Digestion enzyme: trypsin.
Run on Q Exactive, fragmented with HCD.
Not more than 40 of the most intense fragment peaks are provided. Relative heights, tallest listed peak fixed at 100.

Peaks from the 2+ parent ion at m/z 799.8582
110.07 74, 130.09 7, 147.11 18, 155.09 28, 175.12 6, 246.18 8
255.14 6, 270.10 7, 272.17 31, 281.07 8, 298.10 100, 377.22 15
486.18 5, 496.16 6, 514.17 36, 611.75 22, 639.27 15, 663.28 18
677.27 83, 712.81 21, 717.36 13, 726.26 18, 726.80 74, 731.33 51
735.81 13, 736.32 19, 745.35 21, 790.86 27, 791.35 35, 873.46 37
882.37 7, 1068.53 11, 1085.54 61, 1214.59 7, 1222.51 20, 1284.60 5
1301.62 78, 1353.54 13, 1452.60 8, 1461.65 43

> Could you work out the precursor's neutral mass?
1597.702 Da, found by subtracting 1.00728 from the m/z and multiplying the difference by 2.

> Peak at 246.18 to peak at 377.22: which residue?
Spacing 131.04 -> methionine (M), residue mass 131.04.

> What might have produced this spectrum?
HC(cam)SEPDRPNEMVK
Certainty: very high, 99%

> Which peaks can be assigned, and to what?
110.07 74 immonium H, 130.09 7 y(1)-NH3, 147.11 18 y(1), 155.09 28 unassigned, 175.12 6 unassigned, 246.18 8 y(2)
255.14 6 unassigned, 270.10 7 a(2), 272.17 31 unassigned, 281.07 8 unassigned, 298.10 100 b(2), 377.22 15 y(3)
486.18 5 a(4), 496.16 6 b(4)-H2O, 514.17 36 b(4), 611.75 22 b(10)^2, 639.27 15 unassigned, 663.28 18 unassigned
677.27 83 b(11)^2, 712.81 21 unassigned, 717.36 13 y(6), 726.26 18 b(6), 726.80 74 b(12)^2, 731.33 51 y(12)^2
735.81 13 unassigned, 736.32 19 unassigned, 745.35 21 unassigned, 790.86 27 precursor-H2O^2, 791.35 35 precursor-NH3^2, 873.46 37 y(7)
882.37 7 b(7), 1068.53 11 y(9)-NH3, 1085.54 61 y(9), 1214.59 7 y(10), 1222.51 20 b(10), 1284.60 5 y(11)-NH3
1301.62 78 y(11), 1353.54 13 b(11), 1452.60 8 b(12), 1461.65 43 y(12)

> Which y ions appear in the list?
y1, y2, y3, y6, y7, y9, y10, y11 and y12.

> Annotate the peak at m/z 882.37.
For m/z 882.37, the assignment is b(7): the first 7 residues (HCSEPDR), charge 1+.

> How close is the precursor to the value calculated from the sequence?
+2.6 ppm, based on a calculated m/z of 799.8561.

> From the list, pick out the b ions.
b2, b4, b6, b7, b10, b11 and b12.